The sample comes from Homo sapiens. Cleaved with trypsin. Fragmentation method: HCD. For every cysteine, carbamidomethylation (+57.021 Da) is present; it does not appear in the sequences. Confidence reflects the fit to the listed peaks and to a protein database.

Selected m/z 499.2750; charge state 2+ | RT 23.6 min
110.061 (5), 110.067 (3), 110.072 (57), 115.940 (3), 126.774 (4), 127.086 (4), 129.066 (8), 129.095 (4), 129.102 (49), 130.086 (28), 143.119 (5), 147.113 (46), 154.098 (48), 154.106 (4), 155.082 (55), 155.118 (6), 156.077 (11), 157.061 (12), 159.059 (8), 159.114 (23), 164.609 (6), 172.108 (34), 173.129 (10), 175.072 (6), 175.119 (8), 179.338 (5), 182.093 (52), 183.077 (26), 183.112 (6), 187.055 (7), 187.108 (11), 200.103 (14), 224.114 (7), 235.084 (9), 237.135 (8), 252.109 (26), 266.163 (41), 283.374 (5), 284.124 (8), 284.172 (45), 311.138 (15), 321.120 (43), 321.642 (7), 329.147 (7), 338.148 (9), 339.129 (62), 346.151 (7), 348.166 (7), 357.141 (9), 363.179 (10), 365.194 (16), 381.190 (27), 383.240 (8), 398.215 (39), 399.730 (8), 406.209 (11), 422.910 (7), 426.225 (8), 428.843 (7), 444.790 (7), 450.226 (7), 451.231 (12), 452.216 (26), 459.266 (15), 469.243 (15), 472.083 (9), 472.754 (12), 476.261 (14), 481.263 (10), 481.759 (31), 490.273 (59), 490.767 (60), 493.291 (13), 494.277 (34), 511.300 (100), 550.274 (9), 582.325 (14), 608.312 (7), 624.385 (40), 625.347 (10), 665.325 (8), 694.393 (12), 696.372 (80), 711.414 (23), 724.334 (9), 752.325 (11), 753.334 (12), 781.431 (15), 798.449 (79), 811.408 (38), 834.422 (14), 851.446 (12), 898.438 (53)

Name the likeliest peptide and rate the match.
QASSILNHK (99%)

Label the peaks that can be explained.
511.300 y(4), 696.372 b(7)-H2O, 798.449 y(7), 490.767 precursor-NH3++, 490.273 precursor-H2O++, 110.072 imm H, 182.093 b(2)-H2O, 129.102 y(1)-H2O, 147.113 y(1), 284.172 y(2), 266.163 y(2)-H2O, 624.385 y(5), 398.215 y(3), 494.277 y(4)-NH3, 172.108 a(2), 130.086 y(1)-NH3, 381.190 y(3)-NH3, 252.109 int. NH, 183.077 b(2)-NH3, 711.414 y(6), 365.194 int. LNH, 469.243 b(5)-H2O, 200.103 b(2), 582.325 b(6)-H2O, 493.291 y(4)-H2O, 694.393 y(6)-NH3, 851.446 b(8), 157.061 int. SS-H2O, 357.141 b(4)-NH3, 399.730 y(7)++, 426.225 b(8)++, 224.114 int. NH-CO, 175.072 int. SS